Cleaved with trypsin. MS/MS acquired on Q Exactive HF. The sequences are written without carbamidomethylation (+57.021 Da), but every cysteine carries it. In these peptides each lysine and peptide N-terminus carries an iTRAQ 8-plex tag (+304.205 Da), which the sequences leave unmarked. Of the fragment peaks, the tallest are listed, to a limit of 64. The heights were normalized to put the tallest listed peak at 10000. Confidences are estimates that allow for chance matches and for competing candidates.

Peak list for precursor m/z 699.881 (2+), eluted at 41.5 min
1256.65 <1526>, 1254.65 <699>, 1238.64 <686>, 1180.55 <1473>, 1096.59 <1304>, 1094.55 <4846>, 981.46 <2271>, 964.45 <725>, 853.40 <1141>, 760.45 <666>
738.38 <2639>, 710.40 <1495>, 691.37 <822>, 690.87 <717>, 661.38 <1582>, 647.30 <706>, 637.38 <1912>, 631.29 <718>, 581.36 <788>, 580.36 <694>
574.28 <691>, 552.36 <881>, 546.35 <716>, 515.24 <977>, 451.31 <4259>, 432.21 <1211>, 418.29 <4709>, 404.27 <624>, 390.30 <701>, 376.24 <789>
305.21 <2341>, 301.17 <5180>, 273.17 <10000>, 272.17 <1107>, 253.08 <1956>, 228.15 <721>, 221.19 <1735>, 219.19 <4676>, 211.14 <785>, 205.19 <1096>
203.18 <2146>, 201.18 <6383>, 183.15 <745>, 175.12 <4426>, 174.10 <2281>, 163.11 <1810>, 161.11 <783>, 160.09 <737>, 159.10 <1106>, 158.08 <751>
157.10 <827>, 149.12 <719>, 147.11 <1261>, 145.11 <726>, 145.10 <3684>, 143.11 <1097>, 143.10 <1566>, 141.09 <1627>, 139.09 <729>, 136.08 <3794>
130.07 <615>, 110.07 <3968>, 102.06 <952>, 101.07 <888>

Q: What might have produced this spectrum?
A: LQDVTSFER (secure)

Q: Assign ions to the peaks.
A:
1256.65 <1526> none, 1254.65 <699> none, 1238.64 <686> none, 1180.55 <1473> none, 1096.59 <1304> none, 1094.55 <4846> none, 981.46 <2271> y8, 964.45 <725> y8-NH3, 853.40 <1141> y7, 760.45 <666> b4
738.38 <2639> y6, 710.40 <1495> none, 691.37 <822> precursor-NH3++, 690.87 <717> precursor-H2O++, 661.38 <1582> b3, 647.30 <706> none, 637.38 <1912> none, 631.29 <718> none, 581.36 <788> none, 580.36 <694> none
574.28 <691> none, 552.36 <881> none, 546.35 <716> b2, 515.24 <977> none, 451.31 <4259> none, 432.21 <1211> none, 418.29 <4709> b1, 404.27 <624> none, 390.30 <701> a1, 376.24 <789> none
305.21 <2341> intact tag, 301.17 <5180> none, 273.17 <10000> none, 272.17 <1107> none, 253.08 <1956> none, 228.15 <721> none, 221.19 <1735> none, 219.19 <4676> none, 211.14 <785> none, 205.19 <1096> none
203.18 <2146> none, 201.18 <6383> none, 183.15 <745> none, 175.12 <4426> y1, 174.10 <2281> none, 163.11 <1810> none, 161.11 <783> none, 160.09 <737> none, 159.10 <1106> none, 158.08 <751> none
157.10 <827> none, 149.12 <719> none, 147.11 <1261> none, 145.11 <726> none, 145.10 <3684> none, 143.11 <1097> none, 143.10 <1566> none, 141.09 <1627> none, 139.09 <729> none, 136.08 <3794> none
130.07 <615> none, 110.07 <3968> none, 102.06 <952> imm E, 101.07 <888> imm Q

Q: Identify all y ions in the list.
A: y1, y6, y7 and y8.